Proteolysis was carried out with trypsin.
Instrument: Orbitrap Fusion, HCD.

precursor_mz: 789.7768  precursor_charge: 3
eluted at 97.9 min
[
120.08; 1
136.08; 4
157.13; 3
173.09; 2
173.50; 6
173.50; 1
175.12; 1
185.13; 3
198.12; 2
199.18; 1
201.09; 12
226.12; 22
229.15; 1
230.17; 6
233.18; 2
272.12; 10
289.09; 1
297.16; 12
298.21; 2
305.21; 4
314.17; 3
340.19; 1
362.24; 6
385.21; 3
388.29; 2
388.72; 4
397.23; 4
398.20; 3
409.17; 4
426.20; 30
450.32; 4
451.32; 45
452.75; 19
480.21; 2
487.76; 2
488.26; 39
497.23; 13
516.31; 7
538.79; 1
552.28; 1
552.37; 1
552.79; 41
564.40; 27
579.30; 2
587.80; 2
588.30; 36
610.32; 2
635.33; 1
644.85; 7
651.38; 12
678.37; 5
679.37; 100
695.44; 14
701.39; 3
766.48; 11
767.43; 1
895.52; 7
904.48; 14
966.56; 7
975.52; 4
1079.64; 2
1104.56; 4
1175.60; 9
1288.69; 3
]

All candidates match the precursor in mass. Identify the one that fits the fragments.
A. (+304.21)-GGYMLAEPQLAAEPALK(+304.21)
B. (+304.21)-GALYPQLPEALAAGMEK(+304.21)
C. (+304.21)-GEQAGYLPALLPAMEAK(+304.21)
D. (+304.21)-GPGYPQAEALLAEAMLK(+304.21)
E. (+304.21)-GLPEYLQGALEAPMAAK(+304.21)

(D)

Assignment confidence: 99%
Assignments: imm(Y) (136.08); internal AL-28 (157.13); internal AE-28 (173.09); internal AL (185.13); internal PQ-28 (198.12); internal AE (201.09); internal PQ (226.12); internal AEA (272.12); internal PQA (297.16); internal ALL (298.21); cleaved tag (305.21); internal EAL (314.17); b1 (362.24); internal AEAL (385.21); internal PQAE (426.20); y1 (451.32); internal PQAEA (497.23); b3 (516.31); y2 (564.40); internal PQAEAL (610.32); a4 (651.38); b4 (679.37); y3 (695.44); y4 (766.48); y5 (895.52); b6 (904.48); y6 (966.56); b7 (975.52); y7 (1079.64); b8 (1104.56); b9 (1175.60); b10 (1288.69)